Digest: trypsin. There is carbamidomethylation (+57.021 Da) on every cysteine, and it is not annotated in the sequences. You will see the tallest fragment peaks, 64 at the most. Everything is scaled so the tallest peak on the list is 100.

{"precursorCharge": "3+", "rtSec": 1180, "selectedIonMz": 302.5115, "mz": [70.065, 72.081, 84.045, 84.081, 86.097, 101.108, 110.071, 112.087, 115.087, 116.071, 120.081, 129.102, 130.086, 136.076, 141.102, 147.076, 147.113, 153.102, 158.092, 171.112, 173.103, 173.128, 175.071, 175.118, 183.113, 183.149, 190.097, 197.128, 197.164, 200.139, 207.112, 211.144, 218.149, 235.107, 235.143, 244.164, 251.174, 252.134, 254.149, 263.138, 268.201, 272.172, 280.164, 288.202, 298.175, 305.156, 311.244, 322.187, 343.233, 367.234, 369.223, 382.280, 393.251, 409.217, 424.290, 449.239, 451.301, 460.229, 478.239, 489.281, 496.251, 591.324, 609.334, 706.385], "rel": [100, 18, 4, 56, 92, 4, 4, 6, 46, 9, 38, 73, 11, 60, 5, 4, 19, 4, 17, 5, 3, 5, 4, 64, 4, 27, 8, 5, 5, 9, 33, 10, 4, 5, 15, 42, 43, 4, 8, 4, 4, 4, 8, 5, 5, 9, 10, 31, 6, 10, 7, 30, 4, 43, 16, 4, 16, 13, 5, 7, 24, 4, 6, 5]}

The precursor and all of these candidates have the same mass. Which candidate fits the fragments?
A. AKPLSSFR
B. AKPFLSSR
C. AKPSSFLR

Candidate A. Matched b and y ion counts: 7 for A, 4 for B and 5 for C.

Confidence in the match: 98%
Fragment ions: 70.065 is immonium P | 84.081 is immonium K-NH3 | 86.097 is immonium L/I | 101.108 is immonium K | 112.087 is immonium R-NH3 | 120.081 is immonium F | 147.076 is int(SS-CO) | 158.092 is y_1-NH3 | 175.071 is int(SS) | 175.118 is y_1 | 183.113 is b_2-NH3 | 183.149 is int(PL-CO) | 197.128 is b_4-NH3(2+) | 200.139 is b_2 | 207.112 is int(SF-CO) | 211.144 is int(PL) | 235.107 is int(SF) | 280.164 is b_3-NH3 | 298.175 is int(PLS) | 322.187 is y_2 | 393.251 is b_4-NH3 | 409.217 is y_3 | 478.239 is y_4-H2O | 496.251 is y_4 | 591.324 is y_5-H2O | 609.334 is y_5 | 706.385 is y_6